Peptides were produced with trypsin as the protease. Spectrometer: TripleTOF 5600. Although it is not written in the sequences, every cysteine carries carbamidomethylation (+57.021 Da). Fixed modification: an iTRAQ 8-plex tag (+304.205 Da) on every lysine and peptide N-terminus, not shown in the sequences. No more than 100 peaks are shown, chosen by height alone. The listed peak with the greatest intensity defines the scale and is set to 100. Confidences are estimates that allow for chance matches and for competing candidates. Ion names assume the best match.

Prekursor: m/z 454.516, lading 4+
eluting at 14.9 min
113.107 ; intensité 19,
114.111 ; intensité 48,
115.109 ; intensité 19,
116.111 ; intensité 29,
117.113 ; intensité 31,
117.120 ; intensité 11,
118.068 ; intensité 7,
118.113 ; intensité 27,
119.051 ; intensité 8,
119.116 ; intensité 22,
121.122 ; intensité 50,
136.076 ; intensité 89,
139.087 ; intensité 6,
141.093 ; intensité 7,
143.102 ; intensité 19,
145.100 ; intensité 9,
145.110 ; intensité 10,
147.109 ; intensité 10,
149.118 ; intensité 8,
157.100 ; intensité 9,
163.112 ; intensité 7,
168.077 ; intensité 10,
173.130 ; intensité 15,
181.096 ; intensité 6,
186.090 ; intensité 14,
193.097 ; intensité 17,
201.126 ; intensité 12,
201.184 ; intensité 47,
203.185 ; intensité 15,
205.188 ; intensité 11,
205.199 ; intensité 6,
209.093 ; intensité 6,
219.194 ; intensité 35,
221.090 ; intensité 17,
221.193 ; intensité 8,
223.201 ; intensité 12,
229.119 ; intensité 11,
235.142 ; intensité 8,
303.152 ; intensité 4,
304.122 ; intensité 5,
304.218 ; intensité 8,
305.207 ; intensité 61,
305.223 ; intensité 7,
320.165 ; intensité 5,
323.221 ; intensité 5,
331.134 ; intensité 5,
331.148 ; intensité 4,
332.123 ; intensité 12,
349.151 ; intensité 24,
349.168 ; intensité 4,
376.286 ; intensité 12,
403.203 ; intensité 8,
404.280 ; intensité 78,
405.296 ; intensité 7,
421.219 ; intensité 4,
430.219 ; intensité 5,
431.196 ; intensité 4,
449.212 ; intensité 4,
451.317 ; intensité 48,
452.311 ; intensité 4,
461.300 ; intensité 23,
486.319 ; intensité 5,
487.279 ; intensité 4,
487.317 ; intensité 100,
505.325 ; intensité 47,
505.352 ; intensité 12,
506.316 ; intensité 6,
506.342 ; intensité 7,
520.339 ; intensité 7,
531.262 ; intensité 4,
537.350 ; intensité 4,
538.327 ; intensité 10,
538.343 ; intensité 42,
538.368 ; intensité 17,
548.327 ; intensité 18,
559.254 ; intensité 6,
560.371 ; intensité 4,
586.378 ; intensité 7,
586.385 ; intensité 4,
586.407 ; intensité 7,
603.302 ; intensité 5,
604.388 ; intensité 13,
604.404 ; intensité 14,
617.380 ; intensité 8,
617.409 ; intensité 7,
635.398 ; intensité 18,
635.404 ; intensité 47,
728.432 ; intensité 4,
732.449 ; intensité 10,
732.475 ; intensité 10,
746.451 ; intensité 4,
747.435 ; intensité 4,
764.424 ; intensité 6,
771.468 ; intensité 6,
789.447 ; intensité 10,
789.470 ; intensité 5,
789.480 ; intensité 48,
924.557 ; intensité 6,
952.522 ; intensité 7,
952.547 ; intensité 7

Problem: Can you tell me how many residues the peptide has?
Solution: 11 residues in total.

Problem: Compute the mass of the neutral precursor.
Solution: 1814.035 Da. Working: subtract the proton mass 1.00728 from the m/z, then multiply by 4.

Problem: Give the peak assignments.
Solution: 113.11 (tag reporter); 114.11 (tag reporter); 115.11 (tag reporter); 116.11 (tag reporter); 117.11 (tag reporter); 117.12 (tag reporter); 118.11 (tag reporter); 119.12 (tag reporter); 121.12 (tag reporter); 136.08 (imm(Y)); 173.13 (TV-CO internal); 186.09 (QG internal); 193.10 (GY-CO internal); 201.13 (TV internal); 221.09 (GY internal); 229.12 (VE internal); 305.21 (whole tag); 320.17 (GYV internal); 349.15 (QGY internal); 376.29 (a1); 404.28 (b1); 451.32 (y1); 487.32 (b2-H2O); 505.33 (b2); 520.34 (y2-H2O); 538.34 (y2); 586.39 (b3-H2O); 604.40 (b3); 617.38 (y3-H2O); 635.40 (y3); 732.45 (b4); 746.45 (y4-H2O); 747.44 (y4-NH3); 764.42 (y4); 771.47 (b5-H2O); 789.48 (b5); 952.55 (b6)

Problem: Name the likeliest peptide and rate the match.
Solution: VTVQGYVEPSK, firm, 99%

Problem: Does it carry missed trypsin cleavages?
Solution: No site was missed.

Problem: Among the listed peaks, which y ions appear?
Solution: y1, y2, y3 and y4.

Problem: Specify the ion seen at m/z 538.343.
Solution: Identity of m/z 538.343: y2 - the last 2 residues (SK), charge 1+.